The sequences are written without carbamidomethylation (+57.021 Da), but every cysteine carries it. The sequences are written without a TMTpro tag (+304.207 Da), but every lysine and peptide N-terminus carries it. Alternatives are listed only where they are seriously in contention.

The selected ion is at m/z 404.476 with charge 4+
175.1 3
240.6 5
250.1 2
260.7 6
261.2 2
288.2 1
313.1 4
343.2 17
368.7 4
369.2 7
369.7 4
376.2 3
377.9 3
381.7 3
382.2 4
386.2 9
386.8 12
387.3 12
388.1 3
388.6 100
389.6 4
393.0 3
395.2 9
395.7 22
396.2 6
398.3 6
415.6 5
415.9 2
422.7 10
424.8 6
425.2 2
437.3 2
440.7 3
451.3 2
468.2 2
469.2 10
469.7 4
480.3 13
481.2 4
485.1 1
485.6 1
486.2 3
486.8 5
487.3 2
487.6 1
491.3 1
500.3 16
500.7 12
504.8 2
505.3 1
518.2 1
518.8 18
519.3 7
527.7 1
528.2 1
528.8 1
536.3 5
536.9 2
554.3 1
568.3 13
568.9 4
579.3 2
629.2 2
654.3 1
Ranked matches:
  RGGGSAM(+15.99)VVHPAR (0.99)
Intensity explained: 30%
Protein: Glutathione hydrolase proenzyme (KY5_6696, A0A291QJS0)
Taxon: Streptomyces formicae
Observed mass: 1613.875 Da
Order not fixed by the main ion series: R1-A6, P11-A12
Annotated peaks:
b6++	395.7
b8++	518.8
y3	343.2
b2-H2O	500.3
b9++	568.3
y4	480.3
b6-H2O++	386.8
b7++	469.2
y4 iso1	481.2
y1	175.1
y5	579.3

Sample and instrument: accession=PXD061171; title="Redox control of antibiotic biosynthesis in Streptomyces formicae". The sample was obtained from Streptomyces formicae. The protease here was trypsin. The instrument was Orbitrap Eclipse, and the fragmentation method was CID. Fragment m/z values are accurate only to about 0.5.